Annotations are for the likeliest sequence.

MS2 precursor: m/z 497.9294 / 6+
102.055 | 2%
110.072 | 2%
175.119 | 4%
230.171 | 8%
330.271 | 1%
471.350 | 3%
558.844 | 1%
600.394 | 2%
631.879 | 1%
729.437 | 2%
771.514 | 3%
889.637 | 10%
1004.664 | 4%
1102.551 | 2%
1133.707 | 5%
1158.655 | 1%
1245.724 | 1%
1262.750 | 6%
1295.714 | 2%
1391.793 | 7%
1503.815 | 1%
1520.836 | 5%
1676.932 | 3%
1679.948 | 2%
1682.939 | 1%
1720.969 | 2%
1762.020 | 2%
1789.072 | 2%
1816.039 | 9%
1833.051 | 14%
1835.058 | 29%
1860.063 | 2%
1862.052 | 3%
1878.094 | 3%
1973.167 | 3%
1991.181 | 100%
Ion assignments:
- y1, 175.119
- b6, 1158.655
- b7, 1295.714
- b9, 1503.815
- E immonium, 102.055
- H immonium, 110.072
- cleaved tag, 230.171
Peptide call: [TMT6plex]-AK[TMT6plex]NEQEHHAGGDSQK[TMT6plex]DIM[Oxidation]QR
Certainty: 60%
Also possible: other [40%]
Neutral mass: 2981.533 Da

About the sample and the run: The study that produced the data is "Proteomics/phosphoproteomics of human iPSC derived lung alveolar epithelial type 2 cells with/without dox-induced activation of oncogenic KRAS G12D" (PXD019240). Taxonomy: Homo sapiens. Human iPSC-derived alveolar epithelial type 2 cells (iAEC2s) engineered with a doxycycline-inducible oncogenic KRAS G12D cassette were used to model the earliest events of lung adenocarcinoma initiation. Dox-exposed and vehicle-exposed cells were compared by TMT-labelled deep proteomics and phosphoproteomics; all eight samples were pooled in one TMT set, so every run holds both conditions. Conditions of this sample: strain: iPSC line with NKX2-1 GFP and SFTPC tdTomato reporters; material: iPSC-derived alveolar epithelial type 2 cells; genotype: doxycycline-inducible KRAS G12D in AAVS1; extract: whole proteome; tmt mix: doxycycline vs vehicle. The protease here was trypsin. The mass spectrometer was Q Exactive HF-X. Peaks come from MaxQuant's processed lists, in which most multiply charged fragments are given as 1+.